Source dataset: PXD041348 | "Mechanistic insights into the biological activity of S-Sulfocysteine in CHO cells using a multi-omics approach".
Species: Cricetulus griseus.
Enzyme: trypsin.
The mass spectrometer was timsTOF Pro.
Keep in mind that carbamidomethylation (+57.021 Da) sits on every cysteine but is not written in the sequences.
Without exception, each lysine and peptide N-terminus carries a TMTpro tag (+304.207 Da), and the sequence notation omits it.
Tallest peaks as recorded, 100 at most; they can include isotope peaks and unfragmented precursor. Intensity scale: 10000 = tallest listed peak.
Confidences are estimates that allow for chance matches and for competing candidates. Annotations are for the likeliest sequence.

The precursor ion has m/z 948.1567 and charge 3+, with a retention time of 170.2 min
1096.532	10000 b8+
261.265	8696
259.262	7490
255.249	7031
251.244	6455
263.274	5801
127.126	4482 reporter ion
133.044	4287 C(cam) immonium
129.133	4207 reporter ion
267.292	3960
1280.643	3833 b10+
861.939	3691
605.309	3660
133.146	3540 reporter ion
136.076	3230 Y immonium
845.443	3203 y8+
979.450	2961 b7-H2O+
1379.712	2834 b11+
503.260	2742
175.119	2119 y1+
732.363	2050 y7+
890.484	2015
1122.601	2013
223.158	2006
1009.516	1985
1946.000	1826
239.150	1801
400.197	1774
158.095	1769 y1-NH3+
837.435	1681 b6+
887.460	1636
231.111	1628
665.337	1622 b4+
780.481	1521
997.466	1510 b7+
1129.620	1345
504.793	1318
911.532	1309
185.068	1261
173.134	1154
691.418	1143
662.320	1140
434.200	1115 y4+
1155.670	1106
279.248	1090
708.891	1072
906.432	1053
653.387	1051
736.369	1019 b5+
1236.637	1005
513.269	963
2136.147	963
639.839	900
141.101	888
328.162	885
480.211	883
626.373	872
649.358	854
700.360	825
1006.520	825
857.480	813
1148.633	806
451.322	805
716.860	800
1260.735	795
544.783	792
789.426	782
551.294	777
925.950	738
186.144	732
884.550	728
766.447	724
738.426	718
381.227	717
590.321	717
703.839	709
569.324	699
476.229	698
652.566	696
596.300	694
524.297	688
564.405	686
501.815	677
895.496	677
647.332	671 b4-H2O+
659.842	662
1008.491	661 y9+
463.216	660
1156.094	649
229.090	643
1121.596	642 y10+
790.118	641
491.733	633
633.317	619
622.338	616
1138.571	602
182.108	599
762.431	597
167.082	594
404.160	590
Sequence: DGSTATCVLAVDNILYIANLGDSR
Probability: 0.99
Calculated monoisotopic mass: 2841.4503 Da | Matched intensity: 33% | Cleavages seen: 13 of 23 | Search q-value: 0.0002 | Observed mass: 2841.448 Da